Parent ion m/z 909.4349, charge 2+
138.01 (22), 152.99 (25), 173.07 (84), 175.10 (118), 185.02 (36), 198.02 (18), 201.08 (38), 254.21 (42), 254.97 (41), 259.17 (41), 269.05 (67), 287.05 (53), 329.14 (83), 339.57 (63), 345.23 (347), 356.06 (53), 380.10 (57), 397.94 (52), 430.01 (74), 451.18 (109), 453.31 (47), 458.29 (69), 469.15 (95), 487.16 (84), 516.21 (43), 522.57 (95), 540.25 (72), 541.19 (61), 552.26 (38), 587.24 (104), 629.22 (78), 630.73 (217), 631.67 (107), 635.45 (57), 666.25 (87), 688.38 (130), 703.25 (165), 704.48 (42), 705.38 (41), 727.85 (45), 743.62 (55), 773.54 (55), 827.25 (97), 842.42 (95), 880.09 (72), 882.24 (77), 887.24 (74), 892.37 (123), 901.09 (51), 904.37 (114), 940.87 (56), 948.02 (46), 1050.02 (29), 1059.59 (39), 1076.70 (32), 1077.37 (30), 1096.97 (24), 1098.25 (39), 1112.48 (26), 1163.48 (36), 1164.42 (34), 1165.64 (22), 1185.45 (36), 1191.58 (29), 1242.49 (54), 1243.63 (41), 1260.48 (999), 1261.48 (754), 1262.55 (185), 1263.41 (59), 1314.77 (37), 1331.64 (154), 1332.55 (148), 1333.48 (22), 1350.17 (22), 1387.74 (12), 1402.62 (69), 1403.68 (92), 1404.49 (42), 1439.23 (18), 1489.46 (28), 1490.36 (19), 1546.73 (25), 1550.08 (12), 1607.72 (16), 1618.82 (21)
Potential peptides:
  SLAGSAAPSNSGDGSELAAR (almost certain)
Modified residues: none | Chemical formula: C72H120N24O31 | Error: +0.1 ppm | Matched intensity: 46% | Bonds covered: 9 of 19 | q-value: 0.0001 | Protein match: Elongation factor 1-delta (XELAEV_18032489mg, A0A974CPL5) | Protein positions: 471-490
Fragment assignments: a2 173.07; y1 175.10; b2 201.08; b3-H2O 254.21; b4 329.14; b6-H2O 469.15; b6 487.16; b7-H2O 540.25; y6-NH3 629.22; y13²⁺ 630.73; y14²⁺ 666.25; y7 703.25; y12 1163.48; y13 1260.48; y13 13C 1261.48; y14 1331.64; y14 13C 1332.55; y15 1402.62; y17 1546.73

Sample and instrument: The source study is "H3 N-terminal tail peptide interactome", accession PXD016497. The sample material stems from Xenopus laevis. Conditions of this sample: material: egg extract; extract: biotinylated H3.3 N-terminal tail peptide pull-down, streptavidin beads. Proteolysis: trypsin. Instrument: Orbitrap Fusion; fragmentation: HCD. MS2 resolution: low (0.5 m/z tolerance).